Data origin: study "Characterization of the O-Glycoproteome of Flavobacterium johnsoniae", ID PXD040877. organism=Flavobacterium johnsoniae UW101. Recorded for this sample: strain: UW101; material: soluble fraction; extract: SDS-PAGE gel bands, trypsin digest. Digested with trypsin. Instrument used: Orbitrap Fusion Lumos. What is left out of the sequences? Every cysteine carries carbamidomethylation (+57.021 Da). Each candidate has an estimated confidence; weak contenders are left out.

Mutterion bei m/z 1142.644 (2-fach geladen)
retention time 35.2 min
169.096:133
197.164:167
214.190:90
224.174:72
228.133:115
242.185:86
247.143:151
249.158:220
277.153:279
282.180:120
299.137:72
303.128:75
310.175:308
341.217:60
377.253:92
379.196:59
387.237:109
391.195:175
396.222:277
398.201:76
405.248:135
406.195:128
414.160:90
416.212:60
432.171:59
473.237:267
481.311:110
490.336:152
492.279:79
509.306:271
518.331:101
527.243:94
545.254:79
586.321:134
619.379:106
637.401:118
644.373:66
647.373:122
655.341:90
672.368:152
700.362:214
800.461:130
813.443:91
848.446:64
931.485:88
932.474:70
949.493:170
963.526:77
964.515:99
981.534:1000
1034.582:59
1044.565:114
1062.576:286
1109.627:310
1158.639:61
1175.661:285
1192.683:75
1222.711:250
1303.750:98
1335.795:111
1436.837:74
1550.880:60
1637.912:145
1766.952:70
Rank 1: KIYLESNTILKPAINLYYK (prob. 0.99)
PTMs: none
Chemical formula: C109H174N24O29
Share of listed intensity explained: 83%
Backbone bonds with an ion: 15 of 18
Protein: Transcriptional regulator, MarR family (Fjoh_4320, A5FBT9)
Position in protein: 303-321
Precursor neutral mass: 2283.273 Da
Labelled peaks:
int. PA	169.10
a2	214.19
b2-H2O	224.17
int. IN	228.13
b2	242.19
int. IY-CO	249.16
int. IY	277.15
int. PAI	282.18
int. SNT	303.13
y2	310.18
int. INL	341.22
a3	377.25
b3-H2O	387.24
int. NLY	391.20
int. PAIN	396.22
b3	405.25
int. YLE	406.20
int. SNTI	416.21
int. ESNT	432.17
y3	473.24
a4	490.34
int. PAINL	509.31
b4	518.33
y4	586.32
a5	619.38
b5	647.37
int. PAINLY	672.37
y5	700.36
y6	813.44
b7	848.45
b8-H2O	931.49
b8-NH3	932.47
b8	949.49
y8-NH3	964.52
y8	981.53
a9	1034.58
b9-H2O	1044.57
b9	1062.58
y9	1109.63
b10-NH3	1158.64
b10	1175.66
y10	1222.71
b11	1303.75
y11	1335.80
y12	1436.84
y13	1550.88
y14	1637.91
y15	1766.95